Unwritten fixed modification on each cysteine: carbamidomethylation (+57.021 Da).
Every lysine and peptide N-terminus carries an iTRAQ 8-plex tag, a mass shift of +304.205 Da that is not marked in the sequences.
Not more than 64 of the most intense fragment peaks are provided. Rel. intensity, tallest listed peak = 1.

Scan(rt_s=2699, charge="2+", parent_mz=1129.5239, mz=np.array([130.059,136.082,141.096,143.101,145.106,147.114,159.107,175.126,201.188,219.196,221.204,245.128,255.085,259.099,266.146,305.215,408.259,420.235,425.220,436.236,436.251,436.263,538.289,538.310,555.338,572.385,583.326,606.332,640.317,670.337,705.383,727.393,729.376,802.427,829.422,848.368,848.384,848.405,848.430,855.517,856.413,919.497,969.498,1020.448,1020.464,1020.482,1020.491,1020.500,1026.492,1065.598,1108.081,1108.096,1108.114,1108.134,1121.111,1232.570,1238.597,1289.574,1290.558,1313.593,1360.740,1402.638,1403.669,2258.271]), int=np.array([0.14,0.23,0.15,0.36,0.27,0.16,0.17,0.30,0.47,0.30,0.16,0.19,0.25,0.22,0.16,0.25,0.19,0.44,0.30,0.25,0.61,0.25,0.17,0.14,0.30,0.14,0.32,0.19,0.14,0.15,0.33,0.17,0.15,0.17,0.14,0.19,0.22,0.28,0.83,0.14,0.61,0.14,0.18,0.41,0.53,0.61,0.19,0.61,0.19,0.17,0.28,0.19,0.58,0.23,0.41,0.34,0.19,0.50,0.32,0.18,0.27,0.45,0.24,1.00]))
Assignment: MFSGELGPDGDYFIYSR
Estimated probability: 99%
Mods: only the fixed ones
Calculated monoisotopic mass: 2257.0668 Da
Cleavages seen: 9 of 16
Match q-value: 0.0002
Protein: Methionine gamma-lyase (Ahy_B09g097316, A0A444XPF7)
Position in protein: 74-90
Species: Arachis hypogaea
Observed mass: 2257.033 Da
Residues the ladder does not order: S3-E5, P8-D9, G10-D11, Y12-F13, Y15-R17
Peak labels: 425.220 = y3 | 538.289 = y4 | 848.430 = y6 | 1020.482 = y8 | 1232.570 = y10 | 1289.574 = y11 | 1402.638 = y12 | 436.251 = b1 | 583.326 = b2 | 856.413 = b5 | 969.498 = b6 | 1238.597 = b9 | 245.128 = y2-NH3 | 408.259 = a1 | 555.338 = a2

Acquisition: The sample was sourced from Arachis hypogaea. Experimental condition: run type: fraction series; material: shell; extract: high-pH reversed-phase peptide fraction; itraq channels: mixed treatment conditions. Proteins were proteolysed with trypsin. Acquired on TripleTOF 5600.